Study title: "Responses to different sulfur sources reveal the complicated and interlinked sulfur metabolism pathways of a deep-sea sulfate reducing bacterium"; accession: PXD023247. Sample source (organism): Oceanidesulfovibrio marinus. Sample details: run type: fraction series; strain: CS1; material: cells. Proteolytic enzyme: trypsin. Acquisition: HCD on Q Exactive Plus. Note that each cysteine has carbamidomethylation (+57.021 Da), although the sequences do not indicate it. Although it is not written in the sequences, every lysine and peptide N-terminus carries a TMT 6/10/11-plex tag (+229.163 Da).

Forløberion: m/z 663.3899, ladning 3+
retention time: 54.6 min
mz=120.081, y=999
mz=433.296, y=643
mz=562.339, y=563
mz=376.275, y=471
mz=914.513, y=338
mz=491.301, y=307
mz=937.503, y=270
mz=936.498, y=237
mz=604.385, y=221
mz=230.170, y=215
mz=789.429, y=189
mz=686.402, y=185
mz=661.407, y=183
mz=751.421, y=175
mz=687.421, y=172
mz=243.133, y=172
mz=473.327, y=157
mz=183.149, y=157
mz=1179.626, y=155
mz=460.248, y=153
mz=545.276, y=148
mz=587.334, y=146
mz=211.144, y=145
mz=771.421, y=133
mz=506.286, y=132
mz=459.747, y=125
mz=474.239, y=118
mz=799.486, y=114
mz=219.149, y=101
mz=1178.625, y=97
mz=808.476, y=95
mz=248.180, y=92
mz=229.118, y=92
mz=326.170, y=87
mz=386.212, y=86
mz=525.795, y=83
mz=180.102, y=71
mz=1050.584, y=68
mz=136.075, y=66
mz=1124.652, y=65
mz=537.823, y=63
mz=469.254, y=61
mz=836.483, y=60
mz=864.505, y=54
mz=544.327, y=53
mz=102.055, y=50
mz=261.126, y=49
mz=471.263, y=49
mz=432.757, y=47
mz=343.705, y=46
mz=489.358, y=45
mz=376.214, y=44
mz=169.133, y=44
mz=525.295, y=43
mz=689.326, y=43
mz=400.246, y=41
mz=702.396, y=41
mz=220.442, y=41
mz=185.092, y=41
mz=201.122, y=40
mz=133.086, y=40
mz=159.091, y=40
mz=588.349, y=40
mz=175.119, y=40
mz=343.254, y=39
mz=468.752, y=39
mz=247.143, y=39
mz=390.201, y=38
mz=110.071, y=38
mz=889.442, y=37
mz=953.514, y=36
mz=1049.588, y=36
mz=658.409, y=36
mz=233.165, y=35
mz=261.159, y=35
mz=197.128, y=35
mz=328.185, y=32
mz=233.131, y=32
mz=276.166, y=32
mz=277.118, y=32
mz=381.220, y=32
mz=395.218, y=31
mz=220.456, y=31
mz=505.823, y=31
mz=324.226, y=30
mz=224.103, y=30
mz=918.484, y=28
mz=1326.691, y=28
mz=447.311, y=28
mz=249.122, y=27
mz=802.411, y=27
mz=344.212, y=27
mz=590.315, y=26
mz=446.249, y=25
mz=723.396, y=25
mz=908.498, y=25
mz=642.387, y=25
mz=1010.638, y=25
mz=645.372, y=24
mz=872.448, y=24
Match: SVGNVIDPLIM[+15.9949]IDK - confident, 99%
Modified residues: oxidation on M11 | Chemical formula: C83[13C]8H156N18[15N]2O26S | Precursor mass error: +2.5 ppm | Intensity explained: 29% | Bond coverage: 10 of 13 | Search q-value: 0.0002
Annotation:
376.28 y1
914.51 b7
491.30 y2
604.39 y3
230.17 cleaved tag
686.40 b5
751.42 y4
687.42 y4-CH4SO
587.33 b4
799.49 b6
326.17 IDP internal
1124.65 b9
537.82 y7++
836.48 y13++
864.51 y5
471.26 PLIM[+15.9949] internal
432.76 y5++
376.21 y4++
658.41 a5
328.19 VID internal
505.82 y7-CH4SO++
324.23 PLI internal
1010.64 y7-CH4SO